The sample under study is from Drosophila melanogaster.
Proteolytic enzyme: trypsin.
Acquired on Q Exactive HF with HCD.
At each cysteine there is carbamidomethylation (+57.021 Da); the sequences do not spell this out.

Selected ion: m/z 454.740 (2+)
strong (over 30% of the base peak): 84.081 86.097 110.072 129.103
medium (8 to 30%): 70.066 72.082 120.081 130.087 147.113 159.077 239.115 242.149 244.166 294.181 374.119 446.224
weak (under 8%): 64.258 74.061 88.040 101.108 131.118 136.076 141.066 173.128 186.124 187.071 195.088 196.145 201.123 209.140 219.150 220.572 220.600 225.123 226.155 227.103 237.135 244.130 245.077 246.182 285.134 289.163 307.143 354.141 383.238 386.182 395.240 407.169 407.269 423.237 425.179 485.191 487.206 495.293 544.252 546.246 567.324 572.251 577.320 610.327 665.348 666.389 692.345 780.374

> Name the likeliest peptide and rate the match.
KDEELFK [very high, 99%]

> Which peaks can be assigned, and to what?
mz,ion
84.081,imm(K-NH3)
86.097,imm(L/I)
88.040,imm(D)
101.108,a1+
120.081,imm(F)
129.103,y1-H2O+
130.087,y1-NH3+
147.113,y1+
227.103,b2-NH3+
244.130,b2+
294.181,y2+
374.119,int(DEE)
407.269,y3+
446.224,precursor-NH3++
485.191,b4-NH3+
487.206,int(DEEL)
665.348,y5+
780.374,y6+
Likely interfering peptide: DATHFVDGHHVK (3+, m/z 454.89): b2+ 187.071, y2+ 246.182, y3+ 383.238, b4+ 425.179, y5+ 577.320, y6+ 692.345